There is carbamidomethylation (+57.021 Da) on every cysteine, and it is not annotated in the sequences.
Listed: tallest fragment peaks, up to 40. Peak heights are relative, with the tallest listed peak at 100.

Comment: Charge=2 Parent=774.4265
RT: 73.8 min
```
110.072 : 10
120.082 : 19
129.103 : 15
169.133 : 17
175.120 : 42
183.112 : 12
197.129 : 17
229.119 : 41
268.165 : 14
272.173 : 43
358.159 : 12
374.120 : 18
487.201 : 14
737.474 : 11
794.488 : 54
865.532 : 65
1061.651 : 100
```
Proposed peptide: IDEEPVAGPAALIPR (very strong)
PTMs: none | Chemical formula: C69H114N18O22 | Theoretical neutral mass: 1546.8355 Da | Explained intensity: 89% | Bond coverage: 8 of 14 | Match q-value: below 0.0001 | Measured neutral mass: 1546.838 Da | Residues the ladder does not order: I1-D2, P5-V6, P9-I13
Peak identities: 169.13 -> int(PV-CO); 175.12 -> y1; 197.13 -> int(PV); 229.12 -> b2; 268.17 -> int(PVA); 272.17 -> y2; 358.16 -> b3; 374.12 -> int(DEE); 487.20 -> b4; 737.47 -> y7; 794.49 -> y8; 865.53 -> y9; 1061.65 -> y11

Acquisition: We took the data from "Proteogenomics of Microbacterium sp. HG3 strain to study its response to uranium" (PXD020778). Sample: Microbacterium sp. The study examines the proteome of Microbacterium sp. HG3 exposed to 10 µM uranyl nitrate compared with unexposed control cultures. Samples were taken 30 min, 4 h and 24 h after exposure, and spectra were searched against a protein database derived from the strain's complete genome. Digestion protease: trypsin. Instrument = Q Exactive HF.